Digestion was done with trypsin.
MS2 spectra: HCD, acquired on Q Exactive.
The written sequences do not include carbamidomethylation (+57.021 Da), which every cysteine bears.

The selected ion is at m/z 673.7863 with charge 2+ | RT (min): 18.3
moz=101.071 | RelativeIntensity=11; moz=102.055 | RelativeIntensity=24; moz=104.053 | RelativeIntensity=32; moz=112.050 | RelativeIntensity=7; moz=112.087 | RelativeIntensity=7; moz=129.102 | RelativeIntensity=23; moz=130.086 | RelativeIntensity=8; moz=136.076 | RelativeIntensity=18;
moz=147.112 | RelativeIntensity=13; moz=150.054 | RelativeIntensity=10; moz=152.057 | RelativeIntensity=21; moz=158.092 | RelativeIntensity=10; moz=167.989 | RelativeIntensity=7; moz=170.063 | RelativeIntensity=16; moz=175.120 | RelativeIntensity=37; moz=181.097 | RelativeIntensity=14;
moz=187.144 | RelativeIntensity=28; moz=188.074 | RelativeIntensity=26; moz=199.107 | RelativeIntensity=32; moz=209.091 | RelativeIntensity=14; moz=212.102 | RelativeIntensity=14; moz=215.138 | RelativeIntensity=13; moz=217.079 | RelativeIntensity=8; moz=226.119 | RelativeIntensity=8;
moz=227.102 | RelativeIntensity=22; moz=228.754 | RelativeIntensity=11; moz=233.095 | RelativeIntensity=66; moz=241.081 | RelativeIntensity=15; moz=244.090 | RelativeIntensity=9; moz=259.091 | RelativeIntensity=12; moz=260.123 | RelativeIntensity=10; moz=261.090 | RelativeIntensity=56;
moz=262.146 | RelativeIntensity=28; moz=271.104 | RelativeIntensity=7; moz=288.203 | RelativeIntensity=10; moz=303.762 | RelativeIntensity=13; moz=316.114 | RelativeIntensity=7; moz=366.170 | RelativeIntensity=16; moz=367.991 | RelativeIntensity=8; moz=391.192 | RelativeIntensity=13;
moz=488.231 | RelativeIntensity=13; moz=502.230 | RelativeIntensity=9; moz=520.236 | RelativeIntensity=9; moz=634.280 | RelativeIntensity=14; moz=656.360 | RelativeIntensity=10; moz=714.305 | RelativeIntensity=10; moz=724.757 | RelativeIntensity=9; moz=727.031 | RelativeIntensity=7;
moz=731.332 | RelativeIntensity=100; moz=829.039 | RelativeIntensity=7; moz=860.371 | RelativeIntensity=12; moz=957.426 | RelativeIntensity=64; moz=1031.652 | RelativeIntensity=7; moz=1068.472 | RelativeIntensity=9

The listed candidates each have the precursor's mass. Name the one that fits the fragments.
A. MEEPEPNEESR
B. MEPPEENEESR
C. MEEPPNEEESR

The answer is MEEPEPNEESR, option A.

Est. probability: 90%
Identified fragments:
y6 731.332
a2 233.095
y8 957.426
b2 261.090
y1 175.120
int EP-CO 199.107
imm(M) 104.053
y2 262.146
imm(E) 102.055
int EP 227.102
y6++ 366.170
int EE-H2O 241.081
int PN 212.102
y5 634.280
int EP-H2O 209.091
y3 391.192
y7 860.371
int EE 259.091
y1-NH3 158.092
y6-NH3 714.305
y9-H2O 1068.472
y4-H2O 502.230
int NE 244.090
y4 520.236
imm(R-NH3) 112.087